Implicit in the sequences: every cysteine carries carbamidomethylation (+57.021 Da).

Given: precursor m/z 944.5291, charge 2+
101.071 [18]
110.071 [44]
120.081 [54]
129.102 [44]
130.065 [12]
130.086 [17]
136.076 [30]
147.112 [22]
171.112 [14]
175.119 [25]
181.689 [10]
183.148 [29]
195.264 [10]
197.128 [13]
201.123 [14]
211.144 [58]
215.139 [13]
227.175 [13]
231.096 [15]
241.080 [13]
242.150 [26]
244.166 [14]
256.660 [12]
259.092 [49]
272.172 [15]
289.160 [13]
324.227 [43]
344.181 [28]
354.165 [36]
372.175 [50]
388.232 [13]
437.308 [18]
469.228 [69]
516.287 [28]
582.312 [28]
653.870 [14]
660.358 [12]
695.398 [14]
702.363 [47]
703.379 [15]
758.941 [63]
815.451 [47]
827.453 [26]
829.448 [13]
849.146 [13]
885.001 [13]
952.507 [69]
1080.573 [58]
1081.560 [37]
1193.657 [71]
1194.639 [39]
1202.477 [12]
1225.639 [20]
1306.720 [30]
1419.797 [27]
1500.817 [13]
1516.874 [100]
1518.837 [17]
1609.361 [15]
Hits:
1) [Formyl]-ETLPLLLQHLWQVNR - probable, 90%
Calculated mass: 1887.0367 Da
Error: +3.7 ppm
Cleavages seen: 13 of 14
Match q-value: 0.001
From protein: MMS19 nucleotide excision repair protein homolog (MMS19, Q96T76)
Location: 571-585
Residues the ladder does not order: E1-T2
Peaks accounted for: [(101.071, "Imm-Q"), (110.071, "Imm-H"), (175.119, "y1"), (183.148, "int(LP-CO)"), (197.128, "int(TL-H2O)"), (211.144, "int(LP)"), (215.139, "int(TL)"), (227.175, "int(LL)"), (231.096, "a2"), (241.080, "b2-H2O"), (242.150, "int(LQ)"), (259.092, "b2"), (289.160, "y2"), (324.227, "int(LPL)"), (344.181, "a3"), (354.165, "b3-H2O"), (372.175, "b3"), (388.232, "y3"), (437.308, "int(LPLL)"), (469.228, "b4"), (516.287, "y4"), (582.312, "b5"), (653.870, "y10++"), (695.398, "b6"), (702.363, "y5"), (758.941, "y12++"), (815.451, "y6"), (952.507, "y7"), (1080.573, "y8"), (1193.657, "y9"), (1500.817, "b12"), (1516.874, "y12")]

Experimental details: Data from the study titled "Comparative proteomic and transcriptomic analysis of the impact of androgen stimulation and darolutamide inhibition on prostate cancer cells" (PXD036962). Sample origin: Homo sapiens. Sample details: strain: VCaP; material: prostate cancer cell line. Digestion of the proteins employed trypsin. Instrument and fragmentation method: Q Exactive Plus, HCD.